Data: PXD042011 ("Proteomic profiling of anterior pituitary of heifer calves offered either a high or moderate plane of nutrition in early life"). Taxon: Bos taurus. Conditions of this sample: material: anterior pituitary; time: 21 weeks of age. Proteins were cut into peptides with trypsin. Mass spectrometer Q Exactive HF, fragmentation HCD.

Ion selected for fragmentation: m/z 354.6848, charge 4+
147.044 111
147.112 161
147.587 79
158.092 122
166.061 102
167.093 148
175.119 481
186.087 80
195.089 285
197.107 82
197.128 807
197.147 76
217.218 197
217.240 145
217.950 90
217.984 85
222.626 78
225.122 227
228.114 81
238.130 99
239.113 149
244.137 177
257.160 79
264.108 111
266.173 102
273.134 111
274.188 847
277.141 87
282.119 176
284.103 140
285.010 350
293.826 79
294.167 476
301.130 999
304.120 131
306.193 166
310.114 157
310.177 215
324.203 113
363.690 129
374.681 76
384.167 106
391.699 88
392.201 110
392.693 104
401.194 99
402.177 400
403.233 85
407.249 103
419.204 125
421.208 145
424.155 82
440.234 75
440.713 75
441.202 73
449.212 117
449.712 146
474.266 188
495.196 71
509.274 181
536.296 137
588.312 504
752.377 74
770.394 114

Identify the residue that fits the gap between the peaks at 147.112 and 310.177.
Delta = 163.065; match: tyrosine (Y) (residue mass 163.063).

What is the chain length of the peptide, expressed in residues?
A total of 11 residues.

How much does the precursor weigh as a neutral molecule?
Taking the proton mass 1.00728 off the m/z and then multiplying by 4 gives 1414.710 Da.

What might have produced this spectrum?
1) RHLEFSHAQYK, probability 0.99

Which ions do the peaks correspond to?
294.17 b2+
310.18 y2+
509.27 y4+
147.11 y1+
421.21 y3-NH3+
536.30 b4+
770.39 b6+
407.25 b3+
266.17 a2+
277.14 b2-NH3+
147.59 b2++
440.71 y7++
752.38 b6-H2O+